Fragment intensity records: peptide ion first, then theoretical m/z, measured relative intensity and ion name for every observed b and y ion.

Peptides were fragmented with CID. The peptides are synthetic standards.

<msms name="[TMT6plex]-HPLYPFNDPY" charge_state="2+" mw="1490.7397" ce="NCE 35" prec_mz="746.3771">
<Mz>279.134 367.229 394.161 419.245 464.282 492.779 508.204 549.800 577.366 607.314 655.272 740.429 752.325 837.482 915.388 984.550 1098.593 1125.525 1213.620</Mz>
<intensity>55 59 10 2 2 6 8 13 63 86 86 53 30 4 35 22 24 23 100</intensity>
<ann>"y2" "b1" "y3" "b5²⁺" "b2" "b6²⁺" "y4" "b7²⁺" "b3" "b8²⁺" "y5" "b4" "y6" "b5" "y7" "b6" "b7" "y9" "b8"</ann>
</msms>

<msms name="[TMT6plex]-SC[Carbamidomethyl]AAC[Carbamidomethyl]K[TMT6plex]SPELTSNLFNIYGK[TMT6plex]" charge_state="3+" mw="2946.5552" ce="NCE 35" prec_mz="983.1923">
<Mz>317.202 376.276 433.297 477.233 485.782 548.270 568.801 596.361 599.345 612.318 619.307 660.844 693.385 709.445 725.365 749.927 779.338 781.907 814.448 823.488 832.431 862.975 875.947 906.491 932.969 970.556 989.511 1063.045 1083.640 1085.120 1120.066 1136.596 1165.135 1176.608 1197.683 1200.654 1223.628 1236.172 1258.140 1284.715 1286.651 1316.187 1320.680 1385.763 1449.723 1498.847 1562.807 1627.889 1663.855 1724.942 1750.887 1811.974 1864.930</Mz>
<intensity>3 18 22 6 2 8 15 53 3 27 11 5 2 27 35 2 8 23 4 55 32 6 19 7 100 27 41 45 16 13 82 7 6 63 13 11 13 4 18 17 10 4 1 12 5 8 4 1 2 7 1 10 1</intensity>
<ann>"b1" "y1" "y2" "b2" "y6²⁺" "b3" "b6²⁺" "y3" "y8²⁺" "b7²⁺" "b4" "b8²⁺" "y10²⁺" "y4" "b9²⁺" "y11²⁺" "b5" "b10²⁺" "y12²⁺" "y5" "b11²⁺" "y13²⁺" "b12²⁺" "y14²⁺" "b13²⁺" "y6" "b14²⁺" "b15²⁺" "y7" "y15²⁺" "b16²⁺" "b6" "y16²⁺" "b17²⁺" "y8" "y17²⁺" "b7" "y18²⁺" "b18²⁺" "y9" "b19²⁺" "y19²⁺" "b8" "y10" "b9" "y11" "b10" "y12" "b11" "y13" "b12" "y14" "b13"</ann>
</msms>

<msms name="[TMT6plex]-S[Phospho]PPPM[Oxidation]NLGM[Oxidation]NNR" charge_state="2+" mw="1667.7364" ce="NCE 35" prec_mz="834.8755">
<Mz>289.162 397.169 588.268 607.262 636.795 688.327 720.346 949.405 1062.489 1078.477 1175.530 1272.582</Mz>
<intensity>3 61 1 3 9 1 3 1 3 1 4 100</intensity>
<ann>"y2" "b1" "y10²⁺" "y5" "y11²⁺" "b4" "y6" "b6" "b7" "y9" "y10" "y11"</ann>
</msms>